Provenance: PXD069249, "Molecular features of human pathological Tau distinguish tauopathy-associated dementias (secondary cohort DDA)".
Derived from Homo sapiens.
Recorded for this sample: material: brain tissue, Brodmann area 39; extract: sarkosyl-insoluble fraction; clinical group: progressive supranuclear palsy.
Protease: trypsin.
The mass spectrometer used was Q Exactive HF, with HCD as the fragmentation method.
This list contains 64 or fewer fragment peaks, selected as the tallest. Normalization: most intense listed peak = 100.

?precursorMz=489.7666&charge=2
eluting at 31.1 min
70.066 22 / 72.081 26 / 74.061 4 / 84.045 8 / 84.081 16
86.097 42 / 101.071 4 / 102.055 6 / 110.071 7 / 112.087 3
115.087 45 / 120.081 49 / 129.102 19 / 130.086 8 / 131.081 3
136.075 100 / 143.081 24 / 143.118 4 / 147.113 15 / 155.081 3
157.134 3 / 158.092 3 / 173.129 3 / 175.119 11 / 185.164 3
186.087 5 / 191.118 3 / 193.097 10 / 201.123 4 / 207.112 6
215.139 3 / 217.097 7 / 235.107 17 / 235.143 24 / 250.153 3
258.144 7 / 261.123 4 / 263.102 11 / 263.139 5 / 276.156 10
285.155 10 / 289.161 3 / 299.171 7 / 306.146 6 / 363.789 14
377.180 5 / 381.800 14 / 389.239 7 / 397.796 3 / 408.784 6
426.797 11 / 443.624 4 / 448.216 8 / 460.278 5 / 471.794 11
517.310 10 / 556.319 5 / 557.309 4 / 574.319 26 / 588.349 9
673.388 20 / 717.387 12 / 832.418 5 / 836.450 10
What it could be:
1) AAYVNAIEK, near certain, 99%
Mods: none | Theoretical neutral mass: 977.5182 Da | Precursor mass error: +0.5 ppm | Explained intensity: 65% | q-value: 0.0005 | Stretches of unproven order: none
Assignments:
70.066 22 = unknown / 72.081 26 = imm(V) / 74.061 4 = unknown / 84.045 8 = imm(E-18) / 84.081 16 = imm(K-17)
86.097 42 = imm(L/I) / 101.071 4 = unknown / 102.055 6 = imm(E) / 110.071 7 = unknown / 112.087 3 = unknown
115.087 45 = a2 / 120.081 49 = unknown / 129.102 19 = y1-18 / 130.086 8 = y1-17 / 131.081 3 = unknown
136.075 100 = imm(Y) / 143.081 24 = b2 / 143.118 4 = unknown / 147.113 15 = y1 / 155.081 3 = unknown
157.134 3 = unknown / 158.092 3 = internal-NA-28 / 173.129 3 = unknown / 175.119 11 = unknown / 185.164 3 = unknown
186.087 5 = internal-NA / 191.118 3 = unknown / 193.097 10 = unknown / 201.123 4 = unknown / 207.112 6 = internal-AY-28
215.139 3 = unknown / 217.097 7 = unknown / 235.107 17 = internal-AY / 235.143 24 = internal-YV-28 / 250.153 3 = unknown
258.144 7 = y2-18 / 261.123 4 = unknown / 263.102 11 = unknown / 263.139 5 = internal-YV / 276.156 10 = y2
285.155 10 = internal-VNA / 289.161 3 = unknown / 299.171 7 = internal-NAI / 306.146 6 = b3 / 363.789 14 = unknown
377.180 5 = internal-YVN / 381.800 14 = unknown / 389.239 7 = y3 / 397.796 3 = unknown / 408.784 6 = unknown
426.797 11 = unknown / 443.624 4 = unknown / 448.216 8 = internal-AYVN / 460.278 5 = y4 / 471.794 11 = unknown
517.310 10 = unknown / 556.319 5 = unknown / 557.309 4 = unknown / 574.319 26 = y5 / 588.349 9 = unknown
673.388 20 = y6 / 717.387 12 = unknown / 832.418 5 = b8 / 836.450 10 = y7